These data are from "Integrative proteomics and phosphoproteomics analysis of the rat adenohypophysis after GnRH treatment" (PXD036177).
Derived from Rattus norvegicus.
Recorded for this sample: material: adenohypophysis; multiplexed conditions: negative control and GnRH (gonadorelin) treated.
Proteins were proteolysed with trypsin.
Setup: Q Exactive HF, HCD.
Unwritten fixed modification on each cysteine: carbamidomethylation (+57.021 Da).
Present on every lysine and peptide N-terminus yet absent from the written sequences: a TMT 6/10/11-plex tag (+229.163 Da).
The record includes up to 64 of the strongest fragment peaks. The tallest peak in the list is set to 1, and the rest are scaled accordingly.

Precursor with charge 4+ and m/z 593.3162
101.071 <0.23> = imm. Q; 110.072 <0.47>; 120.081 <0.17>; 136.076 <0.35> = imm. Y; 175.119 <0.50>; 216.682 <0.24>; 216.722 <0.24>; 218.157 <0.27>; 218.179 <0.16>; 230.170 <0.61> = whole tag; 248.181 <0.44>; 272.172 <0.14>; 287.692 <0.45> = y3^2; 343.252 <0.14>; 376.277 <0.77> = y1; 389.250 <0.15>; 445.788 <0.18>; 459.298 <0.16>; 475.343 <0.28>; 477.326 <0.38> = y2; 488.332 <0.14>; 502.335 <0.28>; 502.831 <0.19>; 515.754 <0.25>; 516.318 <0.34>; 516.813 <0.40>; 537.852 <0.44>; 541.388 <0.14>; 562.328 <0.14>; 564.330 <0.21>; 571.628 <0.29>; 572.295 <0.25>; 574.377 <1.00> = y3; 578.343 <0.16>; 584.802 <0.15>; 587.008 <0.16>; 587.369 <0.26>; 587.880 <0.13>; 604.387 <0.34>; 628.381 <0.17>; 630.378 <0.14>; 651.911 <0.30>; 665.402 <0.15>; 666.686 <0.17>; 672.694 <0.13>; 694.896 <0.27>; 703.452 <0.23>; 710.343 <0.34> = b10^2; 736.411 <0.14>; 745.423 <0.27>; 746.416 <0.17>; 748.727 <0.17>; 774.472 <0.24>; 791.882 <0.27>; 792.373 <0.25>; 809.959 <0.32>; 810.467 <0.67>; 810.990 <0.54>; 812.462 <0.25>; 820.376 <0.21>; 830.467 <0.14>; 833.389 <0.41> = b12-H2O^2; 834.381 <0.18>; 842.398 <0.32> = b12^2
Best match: TEEREIQCSGYTLPTK (fairly confident, 90%)
Elemental formula: C96[13C]8H170N24[15N]2O34S | Precursor error: +2.3 ppm | Matched intensity: 27% | Taxon: Rattus norvegicus | Measured neutral mass: 2369.236 Da | Order taken from the database: T1-G10, Y11-T12